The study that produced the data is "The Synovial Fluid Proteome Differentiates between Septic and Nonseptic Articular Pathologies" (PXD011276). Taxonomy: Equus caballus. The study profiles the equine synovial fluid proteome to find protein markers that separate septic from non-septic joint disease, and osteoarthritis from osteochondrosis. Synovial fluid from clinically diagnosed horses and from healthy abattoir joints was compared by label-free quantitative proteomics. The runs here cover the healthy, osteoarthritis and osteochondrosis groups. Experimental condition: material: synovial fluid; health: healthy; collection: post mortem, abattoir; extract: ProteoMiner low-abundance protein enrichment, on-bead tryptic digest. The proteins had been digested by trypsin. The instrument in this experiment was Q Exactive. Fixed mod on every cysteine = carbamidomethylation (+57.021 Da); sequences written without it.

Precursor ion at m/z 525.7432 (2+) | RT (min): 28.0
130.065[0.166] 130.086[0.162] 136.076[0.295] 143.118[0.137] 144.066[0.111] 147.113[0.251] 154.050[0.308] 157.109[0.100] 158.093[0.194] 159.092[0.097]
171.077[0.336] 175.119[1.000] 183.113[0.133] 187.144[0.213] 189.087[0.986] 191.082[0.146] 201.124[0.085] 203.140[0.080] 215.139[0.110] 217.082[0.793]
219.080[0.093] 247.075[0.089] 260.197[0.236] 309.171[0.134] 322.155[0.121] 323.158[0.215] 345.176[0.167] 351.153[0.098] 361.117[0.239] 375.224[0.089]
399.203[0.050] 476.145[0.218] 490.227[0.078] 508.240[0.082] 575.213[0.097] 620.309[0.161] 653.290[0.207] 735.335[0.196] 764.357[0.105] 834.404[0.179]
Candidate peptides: {"SEVDMNDIK": "very high, 99%"}
Modified residues: none; Formula: C42H71N11O18S; Calculated mass: 1049.4699 Da; Explained intensity: 41%; Cleavages seen: 6 of 8; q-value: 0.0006; Measured neutral mass: 1049.472 Da; Order not shown by the fragments: S1-E2, M5-N6
Identified fragments: y(1)-NH3 (130.086) | y(1) (147.113) | a(2) (189.087) | b(2) (217.082) | y(2) (260.197) | internal DMN (361.117) | y(3) (375.224) | internal DMND (476.145) | y(5) (620.309) | y(6) (735.335) | y(7) (834.404)